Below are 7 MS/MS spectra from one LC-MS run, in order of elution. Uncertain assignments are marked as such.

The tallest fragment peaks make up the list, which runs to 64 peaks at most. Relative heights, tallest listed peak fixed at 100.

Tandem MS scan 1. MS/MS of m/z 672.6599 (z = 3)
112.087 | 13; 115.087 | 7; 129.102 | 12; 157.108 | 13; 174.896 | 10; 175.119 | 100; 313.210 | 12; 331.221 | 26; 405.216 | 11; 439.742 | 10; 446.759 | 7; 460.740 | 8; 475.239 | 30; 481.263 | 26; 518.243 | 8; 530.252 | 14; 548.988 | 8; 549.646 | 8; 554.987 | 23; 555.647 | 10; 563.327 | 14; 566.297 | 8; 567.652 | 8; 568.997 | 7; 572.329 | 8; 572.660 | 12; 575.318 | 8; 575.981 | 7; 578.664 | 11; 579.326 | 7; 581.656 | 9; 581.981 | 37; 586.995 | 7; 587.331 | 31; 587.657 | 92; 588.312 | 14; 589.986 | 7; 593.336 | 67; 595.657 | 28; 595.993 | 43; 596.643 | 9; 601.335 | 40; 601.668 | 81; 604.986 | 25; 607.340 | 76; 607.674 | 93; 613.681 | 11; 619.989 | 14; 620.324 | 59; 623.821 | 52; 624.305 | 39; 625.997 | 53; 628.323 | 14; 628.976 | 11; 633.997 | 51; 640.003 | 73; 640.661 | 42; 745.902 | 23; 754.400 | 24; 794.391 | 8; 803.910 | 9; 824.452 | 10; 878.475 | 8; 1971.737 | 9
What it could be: unknown
Observed mass: 2014.958 Da

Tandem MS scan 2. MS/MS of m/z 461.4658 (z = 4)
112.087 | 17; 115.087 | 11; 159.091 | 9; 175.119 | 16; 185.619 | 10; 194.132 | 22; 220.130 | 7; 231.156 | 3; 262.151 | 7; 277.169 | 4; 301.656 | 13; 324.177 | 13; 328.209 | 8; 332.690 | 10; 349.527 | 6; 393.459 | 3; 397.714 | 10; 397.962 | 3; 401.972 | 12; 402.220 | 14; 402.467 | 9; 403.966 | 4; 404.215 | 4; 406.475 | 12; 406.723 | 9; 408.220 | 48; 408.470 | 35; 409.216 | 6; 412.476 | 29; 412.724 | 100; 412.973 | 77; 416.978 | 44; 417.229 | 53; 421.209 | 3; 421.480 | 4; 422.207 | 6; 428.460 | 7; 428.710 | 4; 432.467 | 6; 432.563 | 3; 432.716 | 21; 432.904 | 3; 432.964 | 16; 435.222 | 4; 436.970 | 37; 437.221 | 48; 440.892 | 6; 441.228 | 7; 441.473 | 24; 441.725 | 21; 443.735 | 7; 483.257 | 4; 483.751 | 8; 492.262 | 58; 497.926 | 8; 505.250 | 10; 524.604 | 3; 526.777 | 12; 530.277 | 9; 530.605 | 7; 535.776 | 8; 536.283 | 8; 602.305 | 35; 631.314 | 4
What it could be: unassigned
Observed mass: 1841.834 Da

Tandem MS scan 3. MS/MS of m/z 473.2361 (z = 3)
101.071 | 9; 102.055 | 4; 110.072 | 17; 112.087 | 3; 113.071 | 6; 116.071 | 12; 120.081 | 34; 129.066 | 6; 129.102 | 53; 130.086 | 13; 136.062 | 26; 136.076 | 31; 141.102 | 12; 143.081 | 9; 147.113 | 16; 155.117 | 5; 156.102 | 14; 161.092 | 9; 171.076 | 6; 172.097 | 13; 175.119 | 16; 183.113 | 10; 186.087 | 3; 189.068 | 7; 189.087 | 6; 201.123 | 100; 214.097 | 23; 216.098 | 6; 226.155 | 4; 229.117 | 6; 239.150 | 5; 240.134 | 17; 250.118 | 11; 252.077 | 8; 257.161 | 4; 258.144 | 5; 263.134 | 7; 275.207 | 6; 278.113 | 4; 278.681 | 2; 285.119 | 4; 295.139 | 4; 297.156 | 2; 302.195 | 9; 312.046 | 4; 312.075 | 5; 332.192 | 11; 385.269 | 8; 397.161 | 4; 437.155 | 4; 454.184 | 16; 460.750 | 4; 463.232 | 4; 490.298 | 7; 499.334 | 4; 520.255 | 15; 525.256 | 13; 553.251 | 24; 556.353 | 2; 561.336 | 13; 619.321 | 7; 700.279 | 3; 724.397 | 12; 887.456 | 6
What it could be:
* DISTNYYASQKK (prob. 98%)
Modified residues: none
Chemical formula: C62H96N16O22
Bonds covered: 7 of 11
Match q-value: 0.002
Observed mass: 1416.686 Da
Stretches of unproven order: D1-I2, S3-N5, S9-Q10
Ions assigned: 147.113 = y1, 275.207 = y2, 490.298 = y4, 561.336 = y5, 724.397 = y6, 887.456 = y7, 229.117 = b2, 129.102 = y1-H2O, 130.086 = y1-NH3, 201.123 = a2, 101.071 = Q immonium, 136.076 = Y immonium

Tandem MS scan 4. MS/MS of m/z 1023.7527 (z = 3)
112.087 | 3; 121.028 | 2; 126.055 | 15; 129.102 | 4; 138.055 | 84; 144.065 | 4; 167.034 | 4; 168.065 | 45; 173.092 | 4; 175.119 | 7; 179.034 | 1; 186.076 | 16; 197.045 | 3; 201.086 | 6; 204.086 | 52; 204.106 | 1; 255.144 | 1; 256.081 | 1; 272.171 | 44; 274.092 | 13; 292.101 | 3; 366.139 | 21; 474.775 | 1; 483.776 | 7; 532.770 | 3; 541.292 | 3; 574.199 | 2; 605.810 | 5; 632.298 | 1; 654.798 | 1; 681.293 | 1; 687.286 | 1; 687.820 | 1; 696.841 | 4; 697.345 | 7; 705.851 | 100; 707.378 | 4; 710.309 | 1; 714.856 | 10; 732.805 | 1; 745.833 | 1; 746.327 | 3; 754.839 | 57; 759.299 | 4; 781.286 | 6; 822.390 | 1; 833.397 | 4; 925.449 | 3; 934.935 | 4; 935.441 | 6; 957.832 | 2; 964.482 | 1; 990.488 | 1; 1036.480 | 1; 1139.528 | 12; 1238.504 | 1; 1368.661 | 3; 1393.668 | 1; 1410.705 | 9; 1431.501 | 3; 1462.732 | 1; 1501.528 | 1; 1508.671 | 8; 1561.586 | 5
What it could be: no peptide assigned
Observed mass: 3068.236 Da

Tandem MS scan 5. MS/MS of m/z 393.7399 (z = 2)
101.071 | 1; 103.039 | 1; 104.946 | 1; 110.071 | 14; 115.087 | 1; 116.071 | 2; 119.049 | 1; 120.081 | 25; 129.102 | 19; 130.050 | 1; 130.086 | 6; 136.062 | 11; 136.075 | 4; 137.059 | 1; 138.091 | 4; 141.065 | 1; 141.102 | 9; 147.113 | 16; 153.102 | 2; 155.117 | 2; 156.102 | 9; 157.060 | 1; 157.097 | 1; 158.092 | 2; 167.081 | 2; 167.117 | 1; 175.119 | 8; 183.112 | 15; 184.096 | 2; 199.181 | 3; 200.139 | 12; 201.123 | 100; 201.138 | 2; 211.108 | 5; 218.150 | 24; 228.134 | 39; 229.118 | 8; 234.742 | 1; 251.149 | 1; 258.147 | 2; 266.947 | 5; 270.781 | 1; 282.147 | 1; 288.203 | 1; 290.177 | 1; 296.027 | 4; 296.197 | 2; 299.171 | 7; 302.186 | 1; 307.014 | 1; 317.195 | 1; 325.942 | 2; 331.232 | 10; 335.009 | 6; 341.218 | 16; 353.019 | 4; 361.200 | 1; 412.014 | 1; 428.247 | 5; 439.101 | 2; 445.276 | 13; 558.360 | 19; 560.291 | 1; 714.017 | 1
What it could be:
* DLINLAK (prob. 90%)
Modified residues: none
Chemical formula: C35H63N9O11
Bonds covered: 5 of 6
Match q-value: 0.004
Observed mass: 785.465 Da
Stretches of unproven order: D1-L2
Ions assigned: 147.113 = y1, 218.150 = y2, 331.232 = y3, 445.276 = y4, 558.360 = y5, 229.118 = b2, 129.102 = y1-H2O, 130.086 = y1-NH3, 200.139 = y2-H2O, 428.247 = y4-NH3, 211.108 = b2-H2O, 201.123 = a2, 228.134 = internal IN, 299.171 = internal NLA, 341.218 = internal LIN

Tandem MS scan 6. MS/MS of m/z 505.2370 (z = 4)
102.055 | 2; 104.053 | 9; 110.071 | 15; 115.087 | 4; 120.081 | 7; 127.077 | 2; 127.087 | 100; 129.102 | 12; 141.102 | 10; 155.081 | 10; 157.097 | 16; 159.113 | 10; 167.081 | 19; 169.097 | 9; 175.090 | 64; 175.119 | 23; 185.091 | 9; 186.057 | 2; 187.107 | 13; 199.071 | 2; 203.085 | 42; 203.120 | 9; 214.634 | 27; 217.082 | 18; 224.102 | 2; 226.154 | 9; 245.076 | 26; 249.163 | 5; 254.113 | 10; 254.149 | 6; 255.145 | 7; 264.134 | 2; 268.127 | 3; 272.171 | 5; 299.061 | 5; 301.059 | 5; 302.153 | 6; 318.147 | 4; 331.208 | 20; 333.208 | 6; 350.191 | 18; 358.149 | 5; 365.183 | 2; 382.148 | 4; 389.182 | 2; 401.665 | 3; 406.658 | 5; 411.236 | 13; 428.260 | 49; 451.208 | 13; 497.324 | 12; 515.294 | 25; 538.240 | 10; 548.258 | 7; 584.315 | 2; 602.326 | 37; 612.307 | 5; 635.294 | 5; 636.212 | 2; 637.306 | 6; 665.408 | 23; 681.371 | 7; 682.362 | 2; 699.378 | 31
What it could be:
* AMVSPFHS[Phospho]PPSTPSSPGVR (prob. 75%)
* AMVS[Phospho]PFHSPPSTPSSPGVR (prob. 10%)
* AMVSPFHSPPS[Phospho]TPSSPGVR (prob. 5%)
The site of the modification is ambiguous.
Observed mass: 2016.919 Da
Ions assigned (first sequence): 175.119 = y1, 331.208 = y3, 428.260 = y4, 214.634 = y4²⁺, 515.294 = y5, 602.326 = y6, 699.378 = y7, 350.191 = y7²⁺, 203.085 = b2, 302.153 = b3, 389.182 = b4, 411.236 = y4-NH3, 584.315 = y6-H2O, 681.371 = y7-H2O, 175.090 = a2, 127.087 = internal PG-CO, 129.102 = internal GV-CO, 155.081 = internal PG, 157.097 = internal GV, 159.113 = internal VS-CO, 167.081 = internal SP-H2O, 169.097 = internal VS-H2O, 185.091 = internal SP, 187.107 = internal VS, 254.149 = internal PGV, 318.147 = internal MVS, 104.053 = M immonium, 110.071 = H immonium, 120.081 = F immonium

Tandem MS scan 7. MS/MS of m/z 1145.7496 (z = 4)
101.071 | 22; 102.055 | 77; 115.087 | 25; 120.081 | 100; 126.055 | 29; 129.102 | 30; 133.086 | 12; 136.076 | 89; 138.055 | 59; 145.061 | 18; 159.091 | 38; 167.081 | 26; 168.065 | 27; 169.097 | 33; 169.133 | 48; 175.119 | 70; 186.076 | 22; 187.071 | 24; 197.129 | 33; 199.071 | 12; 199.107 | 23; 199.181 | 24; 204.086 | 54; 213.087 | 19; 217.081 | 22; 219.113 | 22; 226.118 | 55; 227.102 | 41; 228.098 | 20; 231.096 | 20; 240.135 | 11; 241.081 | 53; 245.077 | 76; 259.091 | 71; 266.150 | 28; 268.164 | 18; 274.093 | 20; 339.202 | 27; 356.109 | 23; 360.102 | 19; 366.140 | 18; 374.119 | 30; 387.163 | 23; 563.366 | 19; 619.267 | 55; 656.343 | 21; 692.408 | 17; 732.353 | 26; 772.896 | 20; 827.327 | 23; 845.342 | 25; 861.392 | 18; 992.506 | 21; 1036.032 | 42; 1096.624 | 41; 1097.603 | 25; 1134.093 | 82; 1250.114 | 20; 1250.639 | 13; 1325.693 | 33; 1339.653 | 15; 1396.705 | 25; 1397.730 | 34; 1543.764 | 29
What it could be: unassigned
Observed mass: 4578.969 Da

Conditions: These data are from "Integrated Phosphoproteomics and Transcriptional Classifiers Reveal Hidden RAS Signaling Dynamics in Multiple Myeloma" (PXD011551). The analysed material came from Homo sapiens. Sample conditions: health: multiple myeloma; strain: AMO-1; extract: phosphopeptide enrichment (Fe3+-IMAC). The digesting enzyme was trypsin. Spectra were acquired by HCD fragmentation; the instrument was Q Exactive Plus.